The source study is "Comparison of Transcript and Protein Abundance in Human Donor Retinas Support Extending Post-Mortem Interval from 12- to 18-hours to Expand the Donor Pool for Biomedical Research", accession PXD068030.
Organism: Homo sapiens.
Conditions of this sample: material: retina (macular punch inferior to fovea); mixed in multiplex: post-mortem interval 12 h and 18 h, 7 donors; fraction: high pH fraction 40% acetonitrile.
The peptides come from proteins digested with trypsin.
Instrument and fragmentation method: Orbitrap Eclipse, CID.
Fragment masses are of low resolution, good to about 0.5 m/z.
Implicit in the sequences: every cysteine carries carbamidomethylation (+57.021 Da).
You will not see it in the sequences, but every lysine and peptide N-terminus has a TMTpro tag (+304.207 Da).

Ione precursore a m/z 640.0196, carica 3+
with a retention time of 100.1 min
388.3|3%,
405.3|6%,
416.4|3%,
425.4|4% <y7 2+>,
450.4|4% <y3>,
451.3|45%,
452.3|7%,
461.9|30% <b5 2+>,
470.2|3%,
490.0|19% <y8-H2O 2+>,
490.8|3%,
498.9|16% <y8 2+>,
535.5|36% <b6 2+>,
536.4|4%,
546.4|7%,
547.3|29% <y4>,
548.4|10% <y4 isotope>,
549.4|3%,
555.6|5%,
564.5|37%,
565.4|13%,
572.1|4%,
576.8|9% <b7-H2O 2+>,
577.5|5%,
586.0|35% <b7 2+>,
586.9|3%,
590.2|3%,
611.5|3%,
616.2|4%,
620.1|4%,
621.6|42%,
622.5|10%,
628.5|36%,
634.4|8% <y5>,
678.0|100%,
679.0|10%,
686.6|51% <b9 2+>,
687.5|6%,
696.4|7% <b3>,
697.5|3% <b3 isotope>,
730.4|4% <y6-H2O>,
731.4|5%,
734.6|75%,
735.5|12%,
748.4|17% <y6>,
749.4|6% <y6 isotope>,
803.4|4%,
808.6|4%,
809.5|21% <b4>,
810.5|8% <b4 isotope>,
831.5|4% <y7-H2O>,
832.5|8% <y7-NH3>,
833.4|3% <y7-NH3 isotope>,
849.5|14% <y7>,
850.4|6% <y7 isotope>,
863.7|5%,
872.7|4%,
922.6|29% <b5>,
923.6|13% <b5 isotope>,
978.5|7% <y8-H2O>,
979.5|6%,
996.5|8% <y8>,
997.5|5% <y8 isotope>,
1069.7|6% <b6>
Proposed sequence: LYDLLFTNSPFQR (confidence 0.99)
Modifications: only the fixed ones; Molecular formula: C84[13C]7H137N19[15N]2O24; Calculated monoisotopic mass: 1917.0321 Da; From protein: Protein Aster-B (GRAMD1B, Q3KR37); Observed mass: 1917.037 Da; Residues the ladder does not order: L1-D3, F11-R13